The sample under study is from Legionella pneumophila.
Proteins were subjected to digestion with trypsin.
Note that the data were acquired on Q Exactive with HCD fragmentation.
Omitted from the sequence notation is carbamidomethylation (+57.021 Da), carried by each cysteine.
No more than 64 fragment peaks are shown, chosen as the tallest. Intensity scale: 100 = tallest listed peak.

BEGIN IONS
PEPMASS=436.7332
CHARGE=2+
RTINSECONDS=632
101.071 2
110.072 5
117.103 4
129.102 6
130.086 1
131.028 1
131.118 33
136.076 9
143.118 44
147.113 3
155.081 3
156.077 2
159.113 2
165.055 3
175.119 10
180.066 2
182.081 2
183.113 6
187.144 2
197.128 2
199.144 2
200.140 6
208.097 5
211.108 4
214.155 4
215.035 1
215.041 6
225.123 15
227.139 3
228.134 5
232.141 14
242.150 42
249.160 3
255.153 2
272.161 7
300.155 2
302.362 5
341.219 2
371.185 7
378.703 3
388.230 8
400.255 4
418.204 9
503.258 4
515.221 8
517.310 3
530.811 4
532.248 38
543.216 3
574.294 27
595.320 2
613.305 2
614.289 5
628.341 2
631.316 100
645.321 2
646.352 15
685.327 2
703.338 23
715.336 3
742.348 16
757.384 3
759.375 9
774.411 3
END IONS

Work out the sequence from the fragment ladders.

Precursor m/z 436.7332 at 2+ works out to 871.452 Da neutral mass.

Here is the y series, read from the C-terminus and starting from water plus a proton (19.018):
y1 175.119: +156.101 = R
y2 232.141: +57.022 = G
y 418.204: +186.063 = perhaps W, or A + D, or E + G (order unknown)
y 532.248: +114.044 = N
y 631.316: +99.068 = V
y 759.375: +128.059 = Q
The whole peptide (MH+) lies 113.08 above the last y ion, matching L/I

b ions read from the N-terminal end; the starting point is a proton (1.007):
b2 242.150: +241.143 = perhaps L/I + Q (order unknown)
b3 341.219: +99.069 = V

What the steps support is LQVN{186.063}GR; they leave the rest open. L stands for leucine or isoleucine, which have the same mass.

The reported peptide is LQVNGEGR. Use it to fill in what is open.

The gap of 186.063 is GE, calculated 186.064.
Whole peptide: calculated 871.451 Da, measured 871.452.

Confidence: almost certain, 99%
Peaks accounted for:
- 101.071: imm(Q)
- 175.119: y1
- 200.140: int QV-CO
- 214.155: a2
- 225.123: b2-NH3
- 228.134: int QV
- 232.141: y2
- 242.150: b2
- 341.219: b3
- 371.185: y7-H2O^2
- 418.204: y4
- 515.221: y5-NH3
- 532.248: y5
- 613.305: y6-H2O
- 614.289: y6-NH3
- 631.316: y6
- 742.348: y7-NH3
- 759.375: y7